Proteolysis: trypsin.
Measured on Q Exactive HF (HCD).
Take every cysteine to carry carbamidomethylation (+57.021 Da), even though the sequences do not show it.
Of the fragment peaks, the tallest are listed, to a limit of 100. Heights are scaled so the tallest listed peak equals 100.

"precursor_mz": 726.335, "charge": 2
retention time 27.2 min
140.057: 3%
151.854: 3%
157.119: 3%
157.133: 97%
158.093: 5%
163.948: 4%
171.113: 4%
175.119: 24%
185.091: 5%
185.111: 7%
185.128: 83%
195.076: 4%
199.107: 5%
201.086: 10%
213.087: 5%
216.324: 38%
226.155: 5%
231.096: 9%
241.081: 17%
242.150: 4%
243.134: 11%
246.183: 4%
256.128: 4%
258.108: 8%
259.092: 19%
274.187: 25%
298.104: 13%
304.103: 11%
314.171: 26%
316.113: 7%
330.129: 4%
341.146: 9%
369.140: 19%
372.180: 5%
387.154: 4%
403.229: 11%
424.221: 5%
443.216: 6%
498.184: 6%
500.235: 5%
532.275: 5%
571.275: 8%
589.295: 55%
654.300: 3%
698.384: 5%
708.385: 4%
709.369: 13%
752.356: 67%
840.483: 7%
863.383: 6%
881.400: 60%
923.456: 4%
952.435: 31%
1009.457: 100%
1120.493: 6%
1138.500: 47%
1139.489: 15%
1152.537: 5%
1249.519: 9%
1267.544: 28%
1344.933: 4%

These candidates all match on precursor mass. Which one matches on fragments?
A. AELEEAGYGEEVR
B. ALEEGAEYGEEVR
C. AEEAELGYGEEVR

Answer: B

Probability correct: 0.99
What each peak is: y1 +R = 175.119, y2 +V = 274.187, y3 +E = 403.229, y4 +E = 532.275, y5 +G = 589.295, y6 +Y = 752.356, y7 +E = 881.400, y8 +A = 952.435, y9 +G = 1009.457, y10 +E = 1138.500, y11 +E = 1267.544, b2 +AL = 185.128, b3 +E = 314.171, b4 +E = 443.216, b5 +G = 500.235, b6 +A = 571.275, b8 +EY = 863.383, y1-NH3 = 158.093, y10-H2O = 1120.493, a2 = 157.133, internal AE = 201.086, internal EE-CO = 231.096, internal EE-H2O = 241.081, internal LE = 243.134, internal EGA = 258.108, internal EE = 259.092, internal EEG-H2O = 298.104, internal EEG = 316.113